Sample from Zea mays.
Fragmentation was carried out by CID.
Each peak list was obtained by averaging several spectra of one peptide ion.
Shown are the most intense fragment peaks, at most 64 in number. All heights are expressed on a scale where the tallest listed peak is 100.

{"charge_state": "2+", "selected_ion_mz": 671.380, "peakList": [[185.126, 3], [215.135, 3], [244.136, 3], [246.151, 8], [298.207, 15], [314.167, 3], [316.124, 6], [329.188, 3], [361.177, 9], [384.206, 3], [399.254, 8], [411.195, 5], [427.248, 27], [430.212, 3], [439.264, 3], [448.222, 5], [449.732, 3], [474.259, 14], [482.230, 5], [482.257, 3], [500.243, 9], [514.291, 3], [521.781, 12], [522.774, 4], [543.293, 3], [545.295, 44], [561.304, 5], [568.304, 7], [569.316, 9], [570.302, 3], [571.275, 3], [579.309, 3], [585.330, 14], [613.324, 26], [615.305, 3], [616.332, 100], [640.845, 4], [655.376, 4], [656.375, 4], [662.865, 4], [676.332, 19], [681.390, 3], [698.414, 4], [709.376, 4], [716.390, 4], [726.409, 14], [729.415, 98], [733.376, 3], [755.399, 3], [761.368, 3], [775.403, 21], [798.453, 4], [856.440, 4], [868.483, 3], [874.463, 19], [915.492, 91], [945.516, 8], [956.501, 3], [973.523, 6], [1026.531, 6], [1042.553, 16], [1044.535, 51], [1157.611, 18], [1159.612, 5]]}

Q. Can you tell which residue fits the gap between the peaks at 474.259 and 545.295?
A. The separation is 71.036, consistent with alanine (A) at residue mass 71.037.

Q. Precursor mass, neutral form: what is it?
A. Neutral mass = 2 × (m/z − 1.00728) = 1340.745 Da.

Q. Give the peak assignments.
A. y2 +AR 246.151, y3 +D 361.177, y4 +L 474.259, y5 +A 545.295, y6 +A 616.332, y7 +L 729.415, y8 +W 915.492, y9 +E 1044.535, y9++ 522.774, y10 +L 1157.611, y10++ 579.309, b2 +AL 185.126, b3 +L 298.207, b4 +E 427.248, b5 +W 613.324, b6 +L 726.409, b8 +AA 868.483, y8-NH3++ 449.732, y9-H2O 1026.531, y10-H2O++ 570.302, a4 399.254, a5 585.330, a6 698.414, p-NH3++ 662.865, internal EW 316.124, internal EWLA 500.243

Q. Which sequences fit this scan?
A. ALLEWLAALDAR (99%)

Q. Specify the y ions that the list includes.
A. y2, y3, y4, y5, y6, y7, y8, y9 and y10.

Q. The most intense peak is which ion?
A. The m/z 616.332 peak is y6, meaning the last 6 residues (AALDAR), charge 1+.

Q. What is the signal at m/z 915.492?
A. The ion at m/z 915.492 is y8, corresponding to the last 8 residues (WLAALDAR), charge 1+.

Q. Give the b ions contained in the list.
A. b2, b3, b4, b5, b6 and b8.